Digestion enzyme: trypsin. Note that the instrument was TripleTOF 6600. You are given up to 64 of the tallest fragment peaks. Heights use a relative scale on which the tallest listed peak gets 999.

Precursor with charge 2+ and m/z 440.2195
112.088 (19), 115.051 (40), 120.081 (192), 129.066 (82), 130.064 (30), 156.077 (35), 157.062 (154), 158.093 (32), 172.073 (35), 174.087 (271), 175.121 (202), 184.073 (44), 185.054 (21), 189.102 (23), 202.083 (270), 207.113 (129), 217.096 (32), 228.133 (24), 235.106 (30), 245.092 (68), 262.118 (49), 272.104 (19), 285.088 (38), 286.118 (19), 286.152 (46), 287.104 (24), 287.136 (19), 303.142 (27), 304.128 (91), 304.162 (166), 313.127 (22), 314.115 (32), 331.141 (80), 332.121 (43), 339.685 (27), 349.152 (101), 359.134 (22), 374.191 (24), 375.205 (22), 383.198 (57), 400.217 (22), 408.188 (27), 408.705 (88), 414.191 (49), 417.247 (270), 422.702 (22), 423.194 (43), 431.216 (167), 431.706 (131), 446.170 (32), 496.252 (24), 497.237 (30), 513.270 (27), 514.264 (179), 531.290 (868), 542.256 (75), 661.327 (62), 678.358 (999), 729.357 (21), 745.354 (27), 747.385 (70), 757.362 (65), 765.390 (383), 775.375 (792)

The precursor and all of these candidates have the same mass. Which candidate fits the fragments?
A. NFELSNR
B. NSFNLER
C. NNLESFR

Answer B: NSFNLER. Matched b and y ions stand at 4 for A, 10 for B and 3 for C.

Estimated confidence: firm, 99%
Annotated peaks:
* 175.121 = y1
* 304.162 = y2
* 417.247 = y3
* 531.290 = y4
* 678.358 = y5
* 339.685 = y5++
* 765.390 = y6
* 383.198 = y6++
* 202.083 = b2
* 349.152 = b3
* 158.093 = y1-NH3
* 286.152 = y2-H2O
* 287.136 = y2-NH3
* 400.217 = y3-NH3
* 514.264 = y4-NH3
* 661.327 = y5-NH3
* 747.385 = y6-H2O
* 374.191 = y6-H2O++
* 184.073 = b2-H2O
* 185.054 = b2-NH3
* 331.141 = b3-H2O
* 332.121 = b3-NH3
* 446.170 = b4-NH3
* 174.087 = a2
* 431.216 = precursor-H2O++
* 431.706 = precursor-NH3++
* 207.113 = int. SF-CO
* 217.096 = int. SF-H2O
* 228.133 = int. NL
* 235.106 = int. SF
* 262.118 = int. FN
* 375.205 = int. FNL
* 112.088 = immonium R-NH3
* 120.081 = immonium F